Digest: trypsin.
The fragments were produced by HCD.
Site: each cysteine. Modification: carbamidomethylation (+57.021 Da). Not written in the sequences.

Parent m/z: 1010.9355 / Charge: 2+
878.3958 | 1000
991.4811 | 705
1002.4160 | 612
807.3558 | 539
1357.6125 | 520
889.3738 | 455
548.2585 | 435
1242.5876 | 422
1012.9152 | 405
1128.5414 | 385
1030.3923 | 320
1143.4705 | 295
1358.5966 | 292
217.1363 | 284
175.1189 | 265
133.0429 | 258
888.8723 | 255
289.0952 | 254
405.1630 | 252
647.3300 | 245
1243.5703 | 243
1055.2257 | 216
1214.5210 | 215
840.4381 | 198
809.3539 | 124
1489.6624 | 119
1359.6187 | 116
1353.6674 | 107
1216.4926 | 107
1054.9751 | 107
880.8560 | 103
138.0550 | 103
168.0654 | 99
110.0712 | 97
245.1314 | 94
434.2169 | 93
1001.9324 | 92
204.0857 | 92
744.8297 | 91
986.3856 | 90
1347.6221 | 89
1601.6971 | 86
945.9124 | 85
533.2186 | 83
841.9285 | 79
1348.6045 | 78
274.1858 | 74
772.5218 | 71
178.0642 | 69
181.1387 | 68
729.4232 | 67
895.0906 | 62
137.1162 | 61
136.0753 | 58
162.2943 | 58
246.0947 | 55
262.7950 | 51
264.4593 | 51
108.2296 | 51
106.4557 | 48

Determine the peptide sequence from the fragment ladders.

The neutral mass is 2019.856 Da for the 2+ precursor at m/z 1010.9355.

y ions read from the C-terminal end; the starting point is water plus a proton (19.018):
y1 175.1189: +156.1011 = R
y2 274.1858: +99.0669 = V
y3 434.2169: +160.0311 = C(+57.02)
y4 548.2585: +114.0416 = N
y5 647.3300: +99.0715 = V
y6 807.3558: +160.0258 = C(+57.02)
y7 878.3958: +71.0400 = A
y8 991.4811: +113.0853 = L/I
y9 1128.5414: +137.0603 = H
y10 1242.5876: +114.0462 = N
y11 1357.6125: +115.0249 = D
Whole peptide (MH+) minus the last y ion: 663.25 = residues left unassigned

Here is the b series, read from the N-terminus and starting from a proton (1.007):
b2 245.1314: +244.1241 = possibly F + P, or L/I + M (order not shown)
b3 405.1630: +160.0316 = C(+57.02)
b4 533.2186: +128.0556 = Q
b 1030.3923: +497.1737 = residues left unassigned
b 1143.4705: +113.0782 = L/I
b 1214.5210: +71.0505 = A

The complement of y 1357.6125 lies 131.04 from b 533.2186: M

Partial sequence: <244.1241>CQMDNHLACVNCVR. L is written for L/I.

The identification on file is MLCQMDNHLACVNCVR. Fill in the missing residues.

244.1241 = ML (calculated 244.125)
Peptide mass: 2019.857 Da (calculated).

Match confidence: secure, 99%
Peak assignments:
ion	m/z
immonium H	110.07
immonium C(cam)	133.04
y1	175.12
a2	217.14
b2	245.13
y2	274.19
CQ internal	289.10
b3	405.16
y3	434.22
b4	533.22
y4	548.26
y5	647.33
y12^2+	744.83
y6	807.36
y7	878.40
y14^2+	888.87
y14^2+ isotope	889.37
y8	991.48
parent-H2O^2+	1001.93
parent-NH3^2+	1002.42
b8	1030.39
y9	1128.54
b9	1143.47
b10	1214.52
y10	1242.59
y11	1357.61